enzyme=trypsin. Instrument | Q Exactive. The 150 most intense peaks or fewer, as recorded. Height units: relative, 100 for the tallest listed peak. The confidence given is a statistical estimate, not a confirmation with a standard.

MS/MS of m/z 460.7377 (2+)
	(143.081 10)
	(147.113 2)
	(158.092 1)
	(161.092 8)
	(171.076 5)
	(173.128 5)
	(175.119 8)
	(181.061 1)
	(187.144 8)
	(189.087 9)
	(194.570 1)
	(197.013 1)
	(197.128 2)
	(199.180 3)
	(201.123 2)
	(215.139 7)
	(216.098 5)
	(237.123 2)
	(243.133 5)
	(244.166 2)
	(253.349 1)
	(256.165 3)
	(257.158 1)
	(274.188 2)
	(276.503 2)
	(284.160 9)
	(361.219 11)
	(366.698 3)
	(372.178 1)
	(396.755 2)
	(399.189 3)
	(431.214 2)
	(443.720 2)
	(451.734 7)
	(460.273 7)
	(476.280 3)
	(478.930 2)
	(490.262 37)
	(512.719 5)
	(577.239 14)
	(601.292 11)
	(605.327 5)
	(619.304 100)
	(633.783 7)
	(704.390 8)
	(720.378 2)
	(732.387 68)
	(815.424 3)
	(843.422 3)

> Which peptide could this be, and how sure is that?
- STIEESVR: 0.99

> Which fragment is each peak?
y1	175.119
y2	274.188
y3	361.219
y4	490.262
y5	619.304
y6	732.387
y6²⁺	366.698
b2	189.087
b4	431.214
y1-NH3	158.092
y2-NH3	257.158
y4-NH3²⁺	237.123
y5-H2O	601.292
y7-H2O	815.424
b2-H2O	171.076
b3-H2O	284.160
a2	161.092
p-H2O²⁺	451.734
int(TI-CO)	187.144
int(TI-H2O)	197.128
int(TI)	215.139
int(IE)	243.133
int(IEE)	372.178